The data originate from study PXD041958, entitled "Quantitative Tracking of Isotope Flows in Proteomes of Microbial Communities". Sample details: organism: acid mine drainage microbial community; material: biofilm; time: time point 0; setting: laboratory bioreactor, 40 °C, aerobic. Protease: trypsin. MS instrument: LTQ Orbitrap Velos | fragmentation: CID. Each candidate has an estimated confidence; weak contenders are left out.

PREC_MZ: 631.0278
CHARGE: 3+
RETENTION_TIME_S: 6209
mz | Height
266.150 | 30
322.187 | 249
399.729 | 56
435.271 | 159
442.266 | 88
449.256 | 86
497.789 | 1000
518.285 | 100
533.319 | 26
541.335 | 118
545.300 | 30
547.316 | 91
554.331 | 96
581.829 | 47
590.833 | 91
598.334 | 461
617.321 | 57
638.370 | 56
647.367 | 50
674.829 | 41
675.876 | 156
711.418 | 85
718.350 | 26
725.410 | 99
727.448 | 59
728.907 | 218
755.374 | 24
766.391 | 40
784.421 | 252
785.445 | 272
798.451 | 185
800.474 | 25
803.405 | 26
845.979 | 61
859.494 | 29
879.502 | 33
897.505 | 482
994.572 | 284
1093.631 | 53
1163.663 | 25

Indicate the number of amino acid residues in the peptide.
The peptide is 18 residues long.

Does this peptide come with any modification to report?
No, none to report.

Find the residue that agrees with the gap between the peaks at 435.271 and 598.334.
Gap of 163.063 observed, consistent with residue mass 163.063 for tyrosine (Y).

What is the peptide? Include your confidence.
VTAGLVGGEIPVSLYLFR [99%]

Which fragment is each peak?
y2 at 322.187, y6^2 at 399.729, y3 at 435.271, b5 at 442.266, y8^2 at 497.789, b6 at 541.335, y9^2 at 554.331, y4 at 598.334, y11^2 at 647.367, y12^2 at 675.876, y5 at 711.418, y13^2 at 725.410, b9 at 784.421, y6 at 798.451, y16^2 at 845.979, b10-H2O at 879.502, b10 at 897.505, b12 at 1093.631

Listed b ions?
b5, b6, b9, b10 and b12.

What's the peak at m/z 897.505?
Ion: b10. m/z: 897.505. Corresponds to the first 10 residues (VTAGLVGGEI), charge 1+.